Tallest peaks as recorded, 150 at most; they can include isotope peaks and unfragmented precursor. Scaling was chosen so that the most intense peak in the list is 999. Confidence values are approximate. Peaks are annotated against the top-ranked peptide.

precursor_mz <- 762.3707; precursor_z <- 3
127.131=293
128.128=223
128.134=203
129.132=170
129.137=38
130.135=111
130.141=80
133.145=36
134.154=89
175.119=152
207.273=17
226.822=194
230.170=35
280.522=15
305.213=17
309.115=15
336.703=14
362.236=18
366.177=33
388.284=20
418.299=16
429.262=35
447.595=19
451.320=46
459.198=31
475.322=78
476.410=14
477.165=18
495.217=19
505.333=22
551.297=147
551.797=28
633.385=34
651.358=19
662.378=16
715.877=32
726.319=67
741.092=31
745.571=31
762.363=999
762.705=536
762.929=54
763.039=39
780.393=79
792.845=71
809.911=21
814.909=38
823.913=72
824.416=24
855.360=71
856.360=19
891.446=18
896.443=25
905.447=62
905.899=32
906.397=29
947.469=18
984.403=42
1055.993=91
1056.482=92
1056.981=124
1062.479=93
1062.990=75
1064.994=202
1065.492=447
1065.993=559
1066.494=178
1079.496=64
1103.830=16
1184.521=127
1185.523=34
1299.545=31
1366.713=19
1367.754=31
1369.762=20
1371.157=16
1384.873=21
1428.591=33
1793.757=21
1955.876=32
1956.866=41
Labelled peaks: 127.131 [tag reporter] | 128.128 [tag reporter] | 128.134 [tag reporter] | 129.132 [tag reporter] | 129.137 [tag reporter] | 130.135 [tag reporter] | 130.141 [tag reporter] | 133.145 [tag reporter] | 134.154 [tag reporter] | 175.119 [y1] | 305.213 [cleaved tag] | 362.236 [b1] | 429.262 [b5(2+)] | 459.198 [y3-NH3] | 475.322 [b2] | 551.297 [b7(2+)] | 551.797 [b7(2+)+i] | 651.358 [b9(2+)] | 715.877 [b10(2+)] | 726.319 [y5] | 780.393 [b11(2+)] | 792.845 [y12(2+)] | 814.909 [b12-H2O(2+)] | 823.913 [b12(2+)] | 824.416 [b12(2+)+i] | 855.360 [y6] | 856.360 [y6+i] | 896.443 [b13-H2O(2+)] | 905.447 [b13(2+)] | 905.899 [y14(2+)] | 906.397 [y14(2+)+i] | 984.403 [y7] | 1055.993 [b15(2+)] | 1184.521 [y9] | 1185.523 [y9+i] | 1299.545 [y10] | 1428.591 [y11] | 1793.757 [y14-NH3]
Best hit: [+304.2071]-GLPEREDSLEESYWDR
Conf.: 99%
Alternative assignments: none in contention
Modified residues: a TMTpro tag on the N-terminus; Formula: C93[13C]7H150N24[15N]2O35; Monoisotopic mass: 2284.0932 Da; Precursor error: -1.3 ppm; Explained intensity: 39%; Bond coverage: 12 of 15; Measured neutral mass: 2284.090 Da

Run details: Protease used: trypsin. MS used: Orbitrap Fusion Lumos.